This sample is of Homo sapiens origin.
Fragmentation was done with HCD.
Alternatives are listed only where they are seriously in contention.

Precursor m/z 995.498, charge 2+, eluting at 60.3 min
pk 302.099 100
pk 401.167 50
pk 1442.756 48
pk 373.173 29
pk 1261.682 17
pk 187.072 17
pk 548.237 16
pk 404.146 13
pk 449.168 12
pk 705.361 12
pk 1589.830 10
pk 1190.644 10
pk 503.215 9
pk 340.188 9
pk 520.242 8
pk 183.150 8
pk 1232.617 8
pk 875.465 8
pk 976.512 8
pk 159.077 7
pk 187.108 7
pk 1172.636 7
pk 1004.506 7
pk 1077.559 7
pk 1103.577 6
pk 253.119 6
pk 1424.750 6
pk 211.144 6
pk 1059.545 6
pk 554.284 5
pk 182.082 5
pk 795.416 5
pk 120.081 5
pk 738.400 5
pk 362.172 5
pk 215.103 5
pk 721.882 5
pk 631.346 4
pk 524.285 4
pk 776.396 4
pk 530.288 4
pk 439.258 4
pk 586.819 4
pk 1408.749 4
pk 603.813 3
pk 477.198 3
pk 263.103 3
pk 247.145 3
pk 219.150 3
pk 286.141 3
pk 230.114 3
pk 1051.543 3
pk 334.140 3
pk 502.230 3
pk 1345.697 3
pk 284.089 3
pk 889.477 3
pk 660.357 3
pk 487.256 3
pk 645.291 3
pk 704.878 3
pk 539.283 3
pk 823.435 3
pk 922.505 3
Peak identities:
120.081	Imm-F
159.077	a2+
182.082	y1+
183.150	int PI-CO
187.072	b2+
187.108	int DV-CO
211.144	int PI
215.103	int DV
219.150	int VF-CO
247.145	int VF
253.119	y2+
284.089	b3-H2O+
286.141	int ADV
302.099	b3+
340.188	int PIE
362.172	int DVF
373.173	a4+
401.167	b4+
439.258	int PIEV
487.256	int FPIE
520.242	a5+
548.237	b5+
554.284	int PIEVD
645.291	b6+
705.361	y6+
721.882	y13++
776.396	y7+
795.416	y14++
889.477	y8+
1004.506	y9+
1103.577	y10+
1232.617	y11+
1345.697	y12+
1424.750	y13-H2O+
1442.756	y13+
1589.830	y14+
Possible sequences: {"DADVFPIEVDLAHTTLAY": 0.99}
PTMs: none
Calculated monoisotopic mass: 1988.9731 Da
Intensity explained: 73%
Bond coverage: 13 of 17
From protein: PRKCA-binding protein (PICK1, Q9NRD5)
Protein positions: 354-371
Organism: Homo sapiens
Observed mass: 1988.981 Da
Stretches of unproven order: D1-A2, H13-L16